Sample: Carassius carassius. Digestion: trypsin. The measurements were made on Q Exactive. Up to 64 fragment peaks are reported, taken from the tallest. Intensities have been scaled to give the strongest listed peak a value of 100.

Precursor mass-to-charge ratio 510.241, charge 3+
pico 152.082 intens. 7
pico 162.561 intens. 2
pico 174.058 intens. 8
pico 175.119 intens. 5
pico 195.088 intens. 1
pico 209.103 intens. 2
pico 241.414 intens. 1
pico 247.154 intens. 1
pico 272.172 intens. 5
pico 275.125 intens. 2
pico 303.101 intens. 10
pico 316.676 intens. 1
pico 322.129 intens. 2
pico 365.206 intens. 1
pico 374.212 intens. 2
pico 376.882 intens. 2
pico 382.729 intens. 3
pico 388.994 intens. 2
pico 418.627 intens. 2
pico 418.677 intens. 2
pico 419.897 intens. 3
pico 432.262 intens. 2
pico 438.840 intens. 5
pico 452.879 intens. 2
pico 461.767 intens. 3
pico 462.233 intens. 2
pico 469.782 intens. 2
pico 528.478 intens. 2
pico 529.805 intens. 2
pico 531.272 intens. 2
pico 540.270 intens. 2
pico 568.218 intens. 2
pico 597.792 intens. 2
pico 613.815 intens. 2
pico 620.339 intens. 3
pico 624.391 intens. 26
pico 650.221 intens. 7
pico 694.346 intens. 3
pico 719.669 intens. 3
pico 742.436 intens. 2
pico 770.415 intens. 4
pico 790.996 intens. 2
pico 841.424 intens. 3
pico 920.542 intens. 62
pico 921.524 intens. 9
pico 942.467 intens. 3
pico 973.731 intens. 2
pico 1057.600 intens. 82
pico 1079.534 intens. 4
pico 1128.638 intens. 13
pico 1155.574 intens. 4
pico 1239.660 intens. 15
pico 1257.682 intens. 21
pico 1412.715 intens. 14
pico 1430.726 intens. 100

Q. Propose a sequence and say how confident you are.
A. [+42.0106]-MEAHGVAS[+79.9663]PVRPR (confidence 0.99)

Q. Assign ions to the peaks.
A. b1 (174.058) | y1 (175.119) | HG internal (195.088) | AH internal (209.103) | y2 (272.172) | b2 (303.101) | y7-H3PO4++ (382.729) | y8-H3PO4++ (432.262) | b5 (568.218) | y11++ (613.815) | y5 (624.391) | y9-H3PO4 (920.542) | y10-H3PO4 (1057.600) | y11-H3PO4 (1128.638) | y10 (1155.574) | y12-H3PO4 (1257.682)

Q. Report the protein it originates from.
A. Phytanoyl-CoA hydroxylase-interacting protein-like isoform X1 (LOC113094586, A0A6P6P4P5, Carassius auratus), residues 1 to 13.

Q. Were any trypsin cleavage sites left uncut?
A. Zero missed sites.